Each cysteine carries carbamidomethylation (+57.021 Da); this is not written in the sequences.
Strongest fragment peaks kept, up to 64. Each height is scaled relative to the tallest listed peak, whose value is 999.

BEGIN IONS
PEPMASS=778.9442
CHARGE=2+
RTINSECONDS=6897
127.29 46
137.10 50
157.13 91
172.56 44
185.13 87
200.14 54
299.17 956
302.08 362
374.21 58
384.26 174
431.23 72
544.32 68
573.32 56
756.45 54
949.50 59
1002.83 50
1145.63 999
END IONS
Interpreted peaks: 374.21 y4+, 431.23 y5+ +G, 544.32 y6+ +L, 949.50 y9+ +YEL, 1145.63 y11+ +PV, 573.32 y11++, 185.13 b2+ +AL, 299.17 b3+ +N, 157.13 a2+
Match: ALNLPVYELLGGAAR
Posterior probability: 0.99
Modifications: none
Formula: C71H117N19O20
Theoretical neutral mass: 1555.8722 Da
Intensity explained: 75%
Organism: Liquorilactobacillus hordei
Observed mass: 1555.874 Da

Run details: The protease here was trypsin. The measurements used Q Exactive HF as the mass spectrometer and HCD for fragmentation.